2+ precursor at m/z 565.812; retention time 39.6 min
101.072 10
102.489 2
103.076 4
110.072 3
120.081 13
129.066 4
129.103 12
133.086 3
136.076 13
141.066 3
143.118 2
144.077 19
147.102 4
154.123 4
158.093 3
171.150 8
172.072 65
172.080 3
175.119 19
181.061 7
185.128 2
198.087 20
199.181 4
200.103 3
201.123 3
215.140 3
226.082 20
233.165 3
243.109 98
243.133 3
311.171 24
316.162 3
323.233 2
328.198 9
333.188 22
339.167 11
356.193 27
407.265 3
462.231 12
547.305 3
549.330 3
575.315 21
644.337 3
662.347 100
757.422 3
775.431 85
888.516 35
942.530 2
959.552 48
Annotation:
- 175.119: y1
- 333.188: y3
- 462.231: y4
- 575.315: y5
- 662.347: y6
- 775.431: y7
- 888.516: y8
- 959.552: y9
- 172.072: b1
- 243.109: b2
- 356.193: b3
- 158.093: y1-NH3
- 316.162: y3-NH3
- 644.337: y6-H2O
- 757.422: y7-H2O
- 942.530: y9-NH3
- 226.082: b2-NH3
- 339.167: b3-NH3
- 144.077: a1
- 328.198: a3
- 185.128: internal-AL
- 201.123: internal-LS
- 215.140: internal-LE-CO
- 243.133: internal-LE
- 101.072: immonium Q
Proposed peptides:
* [Carbamyl]-QALLSLEGTR | probable, 85%
PTMs: carbamylation on the N-terminus
Theoretical neutral mass: 1129.6091 Da
Cleavages seen: 8 of 9
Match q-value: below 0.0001
From protein: Chondroitin sulfate proteoglycan 4 (Cspg4, Q8VHY0)
Residues the ladder does not order: G8-T9

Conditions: Species sampled: Mus musculus. Experimental condition: strain: NIH3T3; material: cell lysate; extract: biotinylated 20(S)-hydroxycholesterol probe pulldown. Proteolysis: trypsin. Peptides were fragmented with HCD.